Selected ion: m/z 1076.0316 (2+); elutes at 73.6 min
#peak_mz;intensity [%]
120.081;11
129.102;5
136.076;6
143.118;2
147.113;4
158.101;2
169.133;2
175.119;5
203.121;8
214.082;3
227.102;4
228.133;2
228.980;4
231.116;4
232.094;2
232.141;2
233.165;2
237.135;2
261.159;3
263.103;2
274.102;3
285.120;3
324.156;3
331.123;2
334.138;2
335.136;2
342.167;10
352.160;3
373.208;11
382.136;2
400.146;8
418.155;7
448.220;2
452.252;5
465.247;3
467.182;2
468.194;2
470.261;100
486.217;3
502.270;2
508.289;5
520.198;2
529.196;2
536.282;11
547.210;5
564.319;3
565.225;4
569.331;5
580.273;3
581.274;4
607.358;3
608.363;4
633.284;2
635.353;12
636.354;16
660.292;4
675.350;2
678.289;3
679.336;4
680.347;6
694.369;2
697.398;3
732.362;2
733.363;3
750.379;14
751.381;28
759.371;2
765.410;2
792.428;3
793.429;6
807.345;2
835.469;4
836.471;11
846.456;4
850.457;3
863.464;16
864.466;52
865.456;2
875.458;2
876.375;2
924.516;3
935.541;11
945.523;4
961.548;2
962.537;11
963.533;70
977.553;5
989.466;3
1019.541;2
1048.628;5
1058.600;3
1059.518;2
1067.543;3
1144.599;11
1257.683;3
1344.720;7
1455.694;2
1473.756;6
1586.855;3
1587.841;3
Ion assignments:
ion	m/z
y4	470.261
y10	1144.599
F immonium	120.081
y3	373.208
b5-H2O	400.146
b5	418.155
y12	1344.720
Y immonium	136.076
y13	1473.756
y5	569.331
y4-H2O	452.252
b6-H2O	547.210
y1-H2O	129.102
y1	147.113
b6	565.225
b7-H2O	660.292
y11	1257.683
b3-H2O	214.082
y8	924.516
internal PPE	324.156
b4-H2O	285.120
y14	1586.855
internal SAD	274.102
b10-H2O	989.466
b3	232.094
internal GSAD	331.123
internal GYN	335.136
b8	807.345
b9-H2O	876.375
internal ADF	334.138
internal LGYN	448.220
Possible sequences: {"SGSADFLESLGYNIQVPPEK": "near certain"}
Chemical formula: C96H147N23O33; Theoretical neutral mass: 2150.0532 Da; Intensity explained: 35%; Bond coverage: 12 of 19

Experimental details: Experimental condition: organism: Metallosphaera javensis; material: whole cells; treatment: none (host monoculture). Enzyme: trypsin. The fragmentation method was HCD, and the measurements were made on Orbitrap Exploris 480.